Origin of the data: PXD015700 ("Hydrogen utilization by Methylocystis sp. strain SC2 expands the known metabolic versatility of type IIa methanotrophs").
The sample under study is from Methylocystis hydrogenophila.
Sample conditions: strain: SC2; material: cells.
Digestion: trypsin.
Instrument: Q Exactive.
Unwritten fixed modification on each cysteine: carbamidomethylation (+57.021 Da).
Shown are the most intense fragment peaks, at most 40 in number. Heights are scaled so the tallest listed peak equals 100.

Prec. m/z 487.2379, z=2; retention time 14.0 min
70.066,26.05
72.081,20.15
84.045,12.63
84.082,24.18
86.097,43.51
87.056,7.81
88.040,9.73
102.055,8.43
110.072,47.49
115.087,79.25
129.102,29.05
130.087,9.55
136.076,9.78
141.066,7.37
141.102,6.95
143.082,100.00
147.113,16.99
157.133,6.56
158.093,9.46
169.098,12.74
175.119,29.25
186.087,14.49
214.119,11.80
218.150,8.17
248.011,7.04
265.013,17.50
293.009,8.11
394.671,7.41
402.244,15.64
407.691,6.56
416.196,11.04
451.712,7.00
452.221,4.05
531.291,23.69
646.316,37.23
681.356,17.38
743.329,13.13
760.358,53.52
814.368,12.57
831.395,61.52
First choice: AAANDENLR - 99%
Modifications: none
Chemical formula: C38H64N14O16
Calculated mass: 972.4625 Da
Error: -1.3 ppm
Matched intensity: 64%
Backbone bonds with an ion: 6 of 8
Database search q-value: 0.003
Neutral mass: 972.461 Da
Explained peaks: y1 175.119, y3 402.244, y4 531.291, y5 646.316, y6 760.358, y7 831.395, b2 143.082, b3 214.119, y1-NH3 158.093, y6-NH3 743.329, y7-NH3 814.368, y7-NH3++ 407.691, a2 115.087, internal AN 186.087, immonium E-H2O 84.045, immonium L/I 86.097, immonium N 87.056, immonium D 88.040, immonium E 102.055